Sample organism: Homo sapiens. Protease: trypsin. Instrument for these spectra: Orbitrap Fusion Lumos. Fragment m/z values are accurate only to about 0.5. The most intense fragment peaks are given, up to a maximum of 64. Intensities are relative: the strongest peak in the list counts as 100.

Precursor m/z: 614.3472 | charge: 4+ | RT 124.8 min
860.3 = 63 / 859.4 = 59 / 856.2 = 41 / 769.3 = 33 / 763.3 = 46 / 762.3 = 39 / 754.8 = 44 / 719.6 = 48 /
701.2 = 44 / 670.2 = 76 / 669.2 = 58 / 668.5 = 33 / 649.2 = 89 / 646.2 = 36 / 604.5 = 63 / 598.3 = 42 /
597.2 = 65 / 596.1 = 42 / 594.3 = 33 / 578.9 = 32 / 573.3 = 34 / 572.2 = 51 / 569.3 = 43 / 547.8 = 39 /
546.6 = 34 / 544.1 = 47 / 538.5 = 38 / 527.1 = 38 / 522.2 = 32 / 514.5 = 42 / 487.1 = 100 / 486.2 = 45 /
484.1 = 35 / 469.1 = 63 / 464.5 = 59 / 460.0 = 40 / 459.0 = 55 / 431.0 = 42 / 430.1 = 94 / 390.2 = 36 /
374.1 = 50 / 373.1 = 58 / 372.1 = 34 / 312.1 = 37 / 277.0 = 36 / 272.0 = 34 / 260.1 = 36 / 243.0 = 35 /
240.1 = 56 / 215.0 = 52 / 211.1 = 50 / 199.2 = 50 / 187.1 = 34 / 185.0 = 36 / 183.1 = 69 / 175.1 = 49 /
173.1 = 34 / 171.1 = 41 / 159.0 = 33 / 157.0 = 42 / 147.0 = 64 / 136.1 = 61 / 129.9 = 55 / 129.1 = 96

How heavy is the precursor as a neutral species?
Evaluating 4 × (m/z − 1.00728) gives 2453.360 Da.

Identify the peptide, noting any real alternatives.
EKDNGIRPPSLETASPLYLLLK (99%)

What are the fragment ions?
Imm-Y 136.1 | y1+ 147.0 | y2+ 260.1 | b3+ or y3+ 373.1 | y4+ 486.2 | b4+ 487.1 | b5+ 544.1 | b11++ 604.5 | y5+ 649.2 | b14++ 754.8 | y6+ 762.3 | y7+ 859.4